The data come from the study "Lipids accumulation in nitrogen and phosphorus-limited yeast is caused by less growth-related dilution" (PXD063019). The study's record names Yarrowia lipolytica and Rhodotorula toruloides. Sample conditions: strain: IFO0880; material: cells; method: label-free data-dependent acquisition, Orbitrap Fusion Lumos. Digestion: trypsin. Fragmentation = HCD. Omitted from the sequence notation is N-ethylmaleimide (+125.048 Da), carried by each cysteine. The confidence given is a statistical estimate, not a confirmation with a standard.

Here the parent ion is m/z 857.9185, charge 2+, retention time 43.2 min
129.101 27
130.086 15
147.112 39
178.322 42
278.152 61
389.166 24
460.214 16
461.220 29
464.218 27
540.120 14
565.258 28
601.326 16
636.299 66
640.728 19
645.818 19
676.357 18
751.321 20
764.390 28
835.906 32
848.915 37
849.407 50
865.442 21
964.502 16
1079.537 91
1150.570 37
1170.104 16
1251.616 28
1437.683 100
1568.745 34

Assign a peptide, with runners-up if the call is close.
{"RTEITYTVDATGEMK": 0.99}

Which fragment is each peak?
y1 = 147.112, y2 = 278.152, y4 = 464.218, y5 = 565.258, y6 = 636.299, y7 = 751.321, b5 = 601.326, b6 = 764.390, b7 = 865.442, b8 = 964.502, b9 = 1079.537, b10 = 1150.570, b11 = 1251.616, b13 = 1437.683, b14 = 1568.745, y1-H2O = 129.101, y1-NH3 = 130.086, b12-H2O²⁺ = 645.818, p-H2O²⁺ = 848.915, p-NH3²⁺ = 849.407

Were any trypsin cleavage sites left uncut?
The chain stayed uncut after R1, which makes 1.

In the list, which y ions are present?
y1, y2, y4, y5, y6 and y7.

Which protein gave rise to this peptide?
Plasma membrane ATPase (Rt10032_c17g5871, A0A511KQR0, Rhodotorula toruloides), residues 483 to 497; it is shared, with other genes numbering 2.

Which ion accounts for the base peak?
Peak at m/z 1437.683, assigned b13: the first 13 residues (RTEITYTVDATGE), charge 1+.